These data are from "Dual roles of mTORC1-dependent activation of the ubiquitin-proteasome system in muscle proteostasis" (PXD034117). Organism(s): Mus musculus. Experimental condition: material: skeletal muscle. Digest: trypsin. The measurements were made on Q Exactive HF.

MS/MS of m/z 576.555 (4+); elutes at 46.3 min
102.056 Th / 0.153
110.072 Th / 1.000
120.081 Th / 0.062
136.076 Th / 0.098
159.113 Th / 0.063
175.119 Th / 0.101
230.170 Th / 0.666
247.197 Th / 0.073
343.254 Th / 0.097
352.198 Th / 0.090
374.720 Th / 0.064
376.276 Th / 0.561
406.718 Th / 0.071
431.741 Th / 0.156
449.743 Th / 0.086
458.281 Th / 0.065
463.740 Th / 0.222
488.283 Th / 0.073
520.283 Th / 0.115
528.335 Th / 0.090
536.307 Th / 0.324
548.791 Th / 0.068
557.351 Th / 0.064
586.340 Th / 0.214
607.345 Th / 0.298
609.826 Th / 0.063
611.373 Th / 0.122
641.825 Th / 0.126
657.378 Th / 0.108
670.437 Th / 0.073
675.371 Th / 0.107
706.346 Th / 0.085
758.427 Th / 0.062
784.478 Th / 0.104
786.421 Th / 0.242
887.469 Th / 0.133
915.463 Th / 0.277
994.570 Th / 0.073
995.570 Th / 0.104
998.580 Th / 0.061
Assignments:
110.07 → Imm-H
230.17 → whole tag
376.28 → y1
536.31 → y2
607.35 → y3
463.74 → b6^2
102.06 → Imm-E
641.83 → b10^2
611.37 → b4-64
520.28 → b7^2
675.37 → b4
528.34 → b3
706.35 → b11^2
406.72 → b5^2
548.79 → b8^2
First choice: [TMT6plex]-ANLM[Oxidation]HNLGGEEVSVAC[Carbamidomethyl]K[TMT6plex] - secure, 99%
Mods: a TMT 6/10/11-plex tag on the N-terminus, oxidation on M4, carbamidomethylation on C16 and a TMT 6/10/11-plex tag on K17
Formula: C91[13C]8H165N25[15N]2O31S2
Explained intensity: 61%
Backbone bonds with an ion: 11 of 16
Protein: Alpha-2-HS-glycoprotein (Ahsg, P29699)
Residues: 232-248
Taxon: Mus musculus
Observed mass: 2302.191 Da
Order not shown by the fragments: A1-L3, G9-E10, V12-V14